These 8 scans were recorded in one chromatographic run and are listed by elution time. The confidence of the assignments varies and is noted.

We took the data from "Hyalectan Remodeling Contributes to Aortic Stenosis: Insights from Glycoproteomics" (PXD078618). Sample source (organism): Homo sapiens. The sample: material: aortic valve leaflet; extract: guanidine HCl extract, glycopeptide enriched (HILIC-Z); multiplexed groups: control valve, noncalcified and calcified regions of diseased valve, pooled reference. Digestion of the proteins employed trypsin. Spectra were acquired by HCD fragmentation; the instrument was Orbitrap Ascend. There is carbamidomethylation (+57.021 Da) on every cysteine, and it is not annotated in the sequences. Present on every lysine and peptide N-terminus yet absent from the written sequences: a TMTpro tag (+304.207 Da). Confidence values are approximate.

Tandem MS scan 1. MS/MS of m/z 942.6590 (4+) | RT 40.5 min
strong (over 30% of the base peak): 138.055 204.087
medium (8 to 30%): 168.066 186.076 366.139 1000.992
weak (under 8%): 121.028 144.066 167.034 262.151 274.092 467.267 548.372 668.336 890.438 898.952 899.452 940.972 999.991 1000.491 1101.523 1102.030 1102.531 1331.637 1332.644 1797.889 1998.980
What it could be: unidentified

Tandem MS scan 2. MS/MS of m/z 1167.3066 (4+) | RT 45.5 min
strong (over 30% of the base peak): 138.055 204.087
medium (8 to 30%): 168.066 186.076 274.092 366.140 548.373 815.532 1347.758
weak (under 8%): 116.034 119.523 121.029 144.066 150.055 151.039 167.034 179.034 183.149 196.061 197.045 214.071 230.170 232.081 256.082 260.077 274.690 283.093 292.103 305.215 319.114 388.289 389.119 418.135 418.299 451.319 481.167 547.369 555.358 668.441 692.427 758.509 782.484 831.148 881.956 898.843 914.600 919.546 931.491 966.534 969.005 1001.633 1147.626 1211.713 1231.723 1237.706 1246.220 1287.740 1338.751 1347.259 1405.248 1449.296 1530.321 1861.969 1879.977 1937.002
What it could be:
1. LHINHNNLTESVGPLPK with an N-glycan of about 2175 Da, composition not settled [90%]
Fragment matches: 138.055 (HexNAc fragment oxonium), 144.066 (HexNAc fragment oxonium), 168.066 (HexNAc-2H2O oxonium), 186.076 (HexNAc-H2O oxonium), 204.087 (HexNAc oxonium), 274.690 (y(2)++), 305.215 (tag ion), 366.140 (HexHexNAc oxonium), 418.299 (b(1)), 451.319 (y(1)), 548.373 (y(2)), 555.358 (b(2)), 668.441 (b(3)), 758.509 (y(4)), 782.484 (b(4)), 815.532 (y(5)), 831.148 (Y0+++), 898.843 (Y1+++), 914.600 (y(6)), 919.546 (b(5)), 966.534 (Y2+++), 1001.633 (y(7)), 1147.626 (b(7)), 1231.723 (y(9)), 1246.220 (Y0++), 1347.758 (Y1++), 1449.296 (Y2++), 1530.321 (Y3++)

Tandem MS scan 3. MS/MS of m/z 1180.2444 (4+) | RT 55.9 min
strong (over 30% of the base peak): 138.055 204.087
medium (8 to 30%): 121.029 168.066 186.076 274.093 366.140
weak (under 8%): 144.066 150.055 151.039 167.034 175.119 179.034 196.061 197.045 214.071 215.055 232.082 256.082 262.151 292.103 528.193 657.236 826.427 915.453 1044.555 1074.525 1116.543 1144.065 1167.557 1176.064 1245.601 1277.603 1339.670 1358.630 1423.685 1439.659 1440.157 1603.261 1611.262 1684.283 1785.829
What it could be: unidentified

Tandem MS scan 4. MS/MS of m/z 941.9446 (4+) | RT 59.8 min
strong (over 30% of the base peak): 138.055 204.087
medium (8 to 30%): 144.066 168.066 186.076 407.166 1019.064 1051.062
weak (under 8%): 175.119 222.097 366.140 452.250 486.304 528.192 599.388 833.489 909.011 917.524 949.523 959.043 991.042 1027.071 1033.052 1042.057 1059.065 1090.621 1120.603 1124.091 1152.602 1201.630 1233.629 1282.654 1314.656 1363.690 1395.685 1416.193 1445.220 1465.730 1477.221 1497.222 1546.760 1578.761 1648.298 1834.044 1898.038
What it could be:
1. M[+15.9949]IENGSLSFLPTLR, glycosylated (about 1867 Da of glycan, composition uncertain) [90%]
Fragment matches: 138.055 (HexNAc fragment oxonium), 144.066 (HexNAc fragment oxonium), 168.066 (HexNAc-2H2O oxonium), 175.119 (y(1)), 186.076 (HexNAc-H2O oxonium), 204.087 (HexNAc oxonium), 366.140 (HexHexNAc oxonium), 452.250 (b(1)), 486.304 (y(4)), 528.192 (Hex2HexNAc oxonium), 599.388 (y(5)), 833.489 (y(7)), 949.523 (Y0++), 1051.062 (Y1++), 1090.621 (y(10)), 1233.629 (Y3++), 1314.656 (Y4++), 1395.685 (Y5++), 1898.038 (Y0)

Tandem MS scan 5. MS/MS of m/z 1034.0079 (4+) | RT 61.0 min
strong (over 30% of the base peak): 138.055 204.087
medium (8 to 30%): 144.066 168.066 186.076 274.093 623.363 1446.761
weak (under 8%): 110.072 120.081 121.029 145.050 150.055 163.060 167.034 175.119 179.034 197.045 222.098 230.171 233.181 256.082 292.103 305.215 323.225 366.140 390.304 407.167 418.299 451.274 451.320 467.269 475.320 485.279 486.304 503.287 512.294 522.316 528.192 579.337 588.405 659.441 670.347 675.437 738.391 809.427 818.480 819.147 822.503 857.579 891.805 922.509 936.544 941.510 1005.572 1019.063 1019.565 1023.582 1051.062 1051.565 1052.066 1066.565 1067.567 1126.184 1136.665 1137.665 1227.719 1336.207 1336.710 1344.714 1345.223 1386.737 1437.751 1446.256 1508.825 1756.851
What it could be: no confident match

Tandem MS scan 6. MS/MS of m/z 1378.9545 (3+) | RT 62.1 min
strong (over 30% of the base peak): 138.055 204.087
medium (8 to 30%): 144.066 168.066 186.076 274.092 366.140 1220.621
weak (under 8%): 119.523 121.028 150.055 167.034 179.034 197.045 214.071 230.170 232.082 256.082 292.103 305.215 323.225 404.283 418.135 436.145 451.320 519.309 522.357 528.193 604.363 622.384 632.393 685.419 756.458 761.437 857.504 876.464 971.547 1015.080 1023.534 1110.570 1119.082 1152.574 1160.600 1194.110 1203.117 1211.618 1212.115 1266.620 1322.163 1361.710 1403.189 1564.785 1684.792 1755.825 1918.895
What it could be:
1. VDLEDFENNTAYAK plus an N-glycan near 1898 Da; its composition is open [90%]
Fragment matches: 138.055 (HexNAc fragment oxonium), 144.066 (HexNAc fragment oxonium), 168.066 (HexNAc-2H2O oxonium), 186.076 (HexNAc-H2O oxonium), 204.087 (HexNAc oxonium), 274.092 (NeuAc-H2O oxonium), 292.103 (NeuAc oxonium), 305.215 (tag ion), 366.140 (HexHexNAc oxonium), 404.283 (b(1)), 451.320 (y(1)), 519.309 (b(2)), 522.357 (y(2)), 528.193 (Hex2HexNAc oxonium), 632.393 (b(3)), 685.419 (y(3)), 756.458 (y(4)), 761.437 (b(4)), 857.504 (y(5)), 876.464 (b(5)), 971.547 (y(6)), 1023.534 (b(6)), 1119.082 (Y0++), 1152.574 (b(7)), 1220.621 (Y1++), 1266.620 (b(8)), 1322.163 (Y2++), 1361.710 (y(9)), 1403.189 (Y3++)

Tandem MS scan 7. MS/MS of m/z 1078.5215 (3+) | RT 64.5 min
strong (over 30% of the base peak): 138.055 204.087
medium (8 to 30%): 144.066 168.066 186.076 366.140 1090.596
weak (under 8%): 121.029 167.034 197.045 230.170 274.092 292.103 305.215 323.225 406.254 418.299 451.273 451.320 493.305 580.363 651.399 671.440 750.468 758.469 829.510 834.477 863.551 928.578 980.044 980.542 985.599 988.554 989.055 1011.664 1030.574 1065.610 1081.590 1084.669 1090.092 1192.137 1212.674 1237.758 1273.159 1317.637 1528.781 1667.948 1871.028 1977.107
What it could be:
1. NMTLFSDLVAEK with an N-glycan of about 1257 Da, composition not settled [90%]
Fragment matches: 138.055 (HexNAc fragment oxonium), 144.066 (HexNAc fragment oxonium), 168.066 (HexNAc-2H2O oxonium), 186.076 (HexNAc-H2O oxonium), 204.087 (HexNAc oxonium), 305.215 (tag ion), 366.140 (HexHexNAc oxonium), 451.320 (y(1)), 580.363 (y(2)), 651.399 (y(3)), 750.468 (y(4)), 863.551 (y(5)), 988.554 (Y0++), 989.055 (Y0++ isotope), 1065.610 (y(7)), 1090.092 (Y1++), 1090.596 (Y1++ isotope), 1212.674 (y(8))

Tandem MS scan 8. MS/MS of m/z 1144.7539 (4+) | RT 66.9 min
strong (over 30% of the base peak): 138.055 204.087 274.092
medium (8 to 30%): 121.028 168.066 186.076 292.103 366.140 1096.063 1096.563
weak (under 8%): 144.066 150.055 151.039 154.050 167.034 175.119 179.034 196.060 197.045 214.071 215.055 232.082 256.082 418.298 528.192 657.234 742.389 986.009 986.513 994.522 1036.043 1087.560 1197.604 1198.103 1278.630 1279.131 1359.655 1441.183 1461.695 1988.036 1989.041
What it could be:
1. LANLTQGEDQYYLR, glycosylated (about 2588 Da of glycan, composition uncertain) [90%]
Fragment matches: 138.055 (HexNAc fragment oxonium), 144.066 (HexNAc fragment oxonium), 168.066 (HexNAc-2H2O oxonium), 175.119 (y(1)), 186.076 (HexNAc-H2O oxonium), 204.087 (HexNAc oxonium), 366.140 (HexHexNAc oxonium), 418.298 (b(1)), 528.192 (Hex2HexNAc oxonium), 742.389 (y(5)), 994.522 (Y0++), 1096.063 (Y1++), 1096.563 (Y1++ isotope), 1197.604 (Y2++), 1198.103 (Y2++ isotope), 1278.630 (Y3++), 1279.131 (Y3++ isotope), 1359.655 (Y4++), 1988.036 (Y0), 1989.041 (Y0 isotope)